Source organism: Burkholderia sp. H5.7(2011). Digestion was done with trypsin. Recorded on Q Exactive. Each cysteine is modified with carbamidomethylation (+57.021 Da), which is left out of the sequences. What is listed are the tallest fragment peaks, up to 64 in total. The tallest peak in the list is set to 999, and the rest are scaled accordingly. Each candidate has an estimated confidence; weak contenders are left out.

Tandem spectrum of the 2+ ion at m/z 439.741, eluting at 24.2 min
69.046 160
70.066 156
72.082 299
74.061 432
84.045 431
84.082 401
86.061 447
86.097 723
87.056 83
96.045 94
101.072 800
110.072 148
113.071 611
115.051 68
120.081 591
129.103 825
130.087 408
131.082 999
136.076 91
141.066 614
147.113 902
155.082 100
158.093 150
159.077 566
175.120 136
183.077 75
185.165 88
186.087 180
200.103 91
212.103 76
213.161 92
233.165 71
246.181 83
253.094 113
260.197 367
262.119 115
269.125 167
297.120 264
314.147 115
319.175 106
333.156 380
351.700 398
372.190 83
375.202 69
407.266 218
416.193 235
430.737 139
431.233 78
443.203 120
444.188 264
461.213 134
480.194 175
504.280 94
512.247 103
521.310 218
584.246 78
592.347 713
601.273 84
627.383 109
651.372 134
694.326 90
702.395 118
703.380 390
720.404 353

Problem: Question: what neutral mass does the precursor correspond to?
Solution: In daltons, 877.467, from (m/z − 1.00728) × 2.

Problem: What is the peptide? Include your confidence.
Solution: GTQANFIK - confident

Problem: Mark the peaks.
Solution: {"a2": 131.08, "y1": 147.11, "y1-H2O": 129.10, "imm(Q)": 101.07, "imm(L/I)": 86.10, "y5": 592.35, "b2-H2O": 141.07, "imm(F)": 120.08, "b2": 159.08, "imm(T)": 74.06, "imm(Q-NH3)": 84.05, "y1-NH3": 130.09, "imm(K-NH3)": 84.08, "y6-NH3": 703.38, "int ANF": 333.16, "y2": 260.20, "y6": 720.40, "y4": 521.31, "y3": 407.27, "int AN": 186.09, "b3-H2O": 269.13, "int AN-CO": 158.09, "p-H2O 2+": 430.74, "int QANF": 461.21, "int QAN": 314.15, "int NF": 262.12, "y4-NH3": 504.28, "int QA": 200.10, "b6-H2O": 601.27, "imm(N)": 87.06, "int NFI": 375.20}

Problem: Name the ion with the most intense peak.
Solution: The signal at m/z 131.082 is annotated a2: the first 2 residues (GT), charge 1+, minus CO.